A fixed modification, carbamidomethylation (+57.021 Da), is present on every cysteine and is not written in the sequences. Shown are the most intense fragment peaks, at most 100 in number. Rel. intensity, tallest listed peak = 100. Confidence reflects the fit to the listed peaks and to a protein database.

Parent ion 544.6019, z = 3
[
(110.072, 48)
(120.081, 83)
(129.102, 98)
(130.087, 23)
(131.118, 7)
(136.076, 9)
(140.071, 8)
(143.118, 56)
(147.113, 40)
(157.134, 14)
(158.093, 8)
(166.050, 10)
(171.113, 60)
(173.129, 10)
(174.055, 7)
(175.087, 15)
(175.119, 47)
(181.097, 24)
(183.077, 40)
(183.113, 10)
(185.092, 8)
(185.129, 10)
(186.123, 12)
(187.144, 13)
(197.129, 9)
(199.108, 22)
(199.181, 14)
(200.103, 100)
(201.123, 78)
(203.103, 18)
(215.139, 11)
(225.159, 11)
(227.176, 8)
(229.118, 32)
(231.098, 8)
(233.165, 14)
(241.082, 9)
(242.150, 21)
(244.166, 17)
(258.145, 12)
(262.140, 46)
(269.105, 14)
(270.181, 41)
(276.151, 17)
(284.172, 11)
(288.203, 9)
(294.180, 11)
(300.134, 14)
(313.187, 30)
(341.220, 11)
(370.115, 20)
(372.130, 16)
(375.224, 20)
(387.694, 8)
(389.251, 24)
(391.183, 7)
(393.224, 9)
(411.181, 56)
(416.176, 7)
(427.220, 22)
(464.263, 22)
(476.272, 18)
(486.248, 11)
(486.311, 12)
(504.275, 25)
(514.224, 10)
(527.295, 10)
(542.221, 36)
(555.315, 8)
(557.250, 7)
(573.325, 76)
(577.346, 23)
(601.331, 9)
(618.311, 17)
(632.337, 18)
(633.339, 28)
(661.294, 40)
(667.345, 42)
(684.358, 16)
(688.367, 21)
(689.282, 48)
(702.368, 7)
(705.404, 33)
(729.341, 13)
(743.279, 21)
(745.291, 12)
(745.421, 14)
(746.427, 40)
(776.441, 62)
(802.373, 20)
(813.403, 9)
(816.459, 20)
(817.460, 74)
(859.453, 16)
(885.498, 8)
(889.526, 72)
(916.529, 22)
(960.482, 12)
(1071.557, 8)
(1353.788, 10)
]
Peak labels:
m/z 147.113: y_1
m/z 262.140: y_2
m/z 375.224: y_3
m/z 476.272: y_4
m/z 573.325: y_5
m/z 702.368: y_6
m/z 411.181: b_3
m/z 542.221: b_4
m/z 802.373: b_6
m/z 129.102: y_1-H2O
m/z 130.087: y_1-NH3
m/z 555.315: y_5-H2O
m/z 684.358: y_6-H2O
m/z 813.403: y_7-NH3
m/z 514.224: a_4
m/z 416.176: internal HMF
m/z 427.220: internal PTID
m/z 110.072: H immonium
m/z 120.081: F immonium
Candidate: CLHMFLQEPTIDK (confidence 99%)
Modified residues: only the fixed ones
Precursor mass error: -0.5 ppm
Explained intensity: 27%
Measured neutral mass: 1630.784 Da
Order not fixed by the main ion series: C1-H3, F5-L6

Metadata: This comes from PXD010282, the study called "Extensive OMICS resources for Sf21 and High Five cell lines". The study covers Spodoptera frugiperda and Trichoplusia ni. Recorded for this sample: strain: Sf21; material: cells; extract: tryptic peptides, high pH reversed-phase prefractionated; method: MaxQuant Andromeda peak list, HCD FTMS. The digestion used trypsin. Multiply charged fragments may be listed at their singly charged m/z, since the data were charge-deconvoluted.